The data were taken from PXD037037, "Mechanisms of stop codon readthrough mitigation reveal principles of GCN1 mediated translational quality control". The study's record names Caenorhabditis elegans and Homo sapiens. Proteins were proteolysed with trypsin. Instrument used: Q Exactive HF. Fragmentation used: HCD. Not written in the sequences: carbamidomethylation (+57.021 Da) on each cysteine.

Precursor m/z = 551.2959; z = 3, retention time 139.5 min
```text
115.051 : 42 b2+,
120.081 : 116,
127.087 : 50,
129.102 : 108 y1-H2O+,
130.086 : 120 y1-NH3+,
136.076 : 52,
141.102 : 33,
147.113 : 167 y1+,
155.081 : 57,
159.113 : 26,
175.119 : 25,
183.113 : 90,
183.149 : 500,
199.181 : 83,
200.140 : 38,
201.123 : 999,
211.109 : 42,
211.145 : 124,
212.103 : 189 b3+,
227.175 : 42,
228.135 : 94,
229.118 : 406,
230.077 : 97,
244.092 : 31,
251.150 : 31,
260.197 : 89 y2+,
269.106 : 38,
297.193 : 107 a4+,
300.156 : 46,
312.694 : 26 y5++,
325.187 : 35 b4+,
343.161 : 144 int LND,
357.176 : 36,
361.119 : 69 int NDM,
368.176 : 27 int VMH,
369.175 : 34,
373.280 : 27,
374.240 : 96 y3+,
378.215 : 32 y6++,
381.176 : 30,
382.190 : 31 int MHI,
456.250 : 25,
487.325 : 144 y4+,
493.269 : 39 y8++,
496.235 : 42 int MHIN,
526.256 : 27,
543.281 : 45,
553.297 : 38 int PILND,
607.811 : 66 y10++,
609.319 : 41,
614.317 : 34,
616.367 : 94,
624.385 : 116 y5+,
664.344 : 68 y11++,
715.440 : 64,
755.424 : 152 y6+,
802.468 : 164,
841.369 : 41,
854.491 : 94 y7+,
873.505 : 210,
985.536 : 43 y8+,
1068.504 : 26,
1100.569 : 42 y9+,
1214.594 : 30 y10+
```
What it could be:
- GGPILNDMVMHINLK (0.99)
Calculated mass: 1650.8586 Da | Matched intensity: 35% | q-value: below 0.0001 | Source protein: Intestinal acid phosphatase (pho-1, Q19076) | Location: 281-295 | Taxon: Caenorhabditis elegans | Residues whose order the peaks leave open: none
Likely co-fragmented peptide: DLASVENLLK (2+, m/z 551.31): b2+ 229.118, b3+ 300.156, y3+ 373.280, y5+ 616.367, y6+ 715.440, y7+ 802.468, y8+ 873.505